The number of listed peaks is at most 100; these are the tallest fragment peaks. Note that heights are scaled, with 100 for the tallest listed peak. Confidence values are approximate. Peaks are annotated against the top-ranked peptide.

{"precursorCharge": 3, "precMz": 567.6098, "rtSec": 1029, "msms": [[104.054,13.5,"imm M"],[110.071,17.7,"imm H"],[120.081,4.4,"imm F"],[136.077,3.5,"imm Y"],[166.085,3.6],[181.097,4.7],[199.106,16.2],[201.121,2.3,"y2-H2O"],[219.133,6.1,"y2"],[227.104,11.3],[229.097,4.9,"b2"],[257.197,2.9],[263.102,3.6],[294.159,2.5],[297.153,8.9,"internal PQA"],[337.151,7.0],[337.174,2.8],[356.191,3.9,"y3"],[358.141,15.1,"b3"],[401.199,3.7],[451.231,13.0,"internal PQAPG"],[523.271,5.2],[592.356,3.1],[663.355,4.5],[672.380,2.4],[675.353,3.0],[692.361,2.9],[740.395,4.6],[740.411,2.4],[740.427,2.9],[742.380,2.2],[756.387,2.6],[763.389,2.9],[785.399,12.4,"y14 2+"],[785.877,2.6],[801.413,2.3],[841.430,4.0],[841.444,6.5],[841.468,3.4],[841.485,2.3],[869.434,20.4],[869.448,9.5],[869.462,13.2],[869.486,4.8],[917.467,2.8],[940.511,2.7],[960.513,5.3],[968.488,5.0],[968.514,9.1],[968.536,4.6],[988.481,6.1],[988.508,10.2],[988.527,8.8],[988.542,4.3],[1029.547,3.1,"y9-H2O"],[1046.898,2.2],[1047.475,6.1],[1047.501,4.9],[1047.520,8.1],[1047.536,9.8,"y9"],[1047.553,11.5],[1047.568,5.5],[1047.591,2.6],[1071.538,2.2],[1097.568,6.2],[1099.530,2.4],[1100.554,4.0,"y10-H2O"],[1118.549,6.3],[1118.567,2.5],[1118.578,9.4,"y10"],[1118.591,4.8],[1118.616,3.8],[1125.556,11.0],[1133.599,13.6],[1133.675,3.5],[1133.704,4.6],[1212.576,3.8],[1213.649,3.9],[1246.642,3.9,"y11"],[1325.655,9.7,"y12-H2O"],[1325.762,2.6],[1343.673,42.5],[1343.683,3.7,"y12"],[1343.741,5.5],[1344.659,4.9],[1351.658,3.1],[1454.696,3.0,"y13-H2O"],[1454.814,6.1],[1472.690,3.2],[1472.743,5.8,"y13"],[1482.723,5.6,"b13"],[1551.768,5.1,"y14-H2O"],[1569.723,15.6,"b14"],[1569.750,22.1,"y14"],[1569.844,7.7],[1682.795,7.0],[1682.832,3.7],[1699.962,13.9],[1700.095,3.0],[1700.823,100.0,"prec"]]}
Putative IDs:
  MPEPQAPGRYFAHSI (prob. 99%)
Mods: none
Molecular formula: C77H113N21O21S
Share of listed intensity explained: 41%
Bonds covered: 9 of 14
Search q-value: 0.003
Measured neutral mass: 1699.808 Da

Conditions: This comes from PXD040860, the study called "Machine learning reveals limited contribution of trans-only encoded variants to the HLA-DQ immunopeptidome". Sample from Homo sapiens. Note that the peptides were measured with no protease digestion. Data were collected on TripleTOF 5600.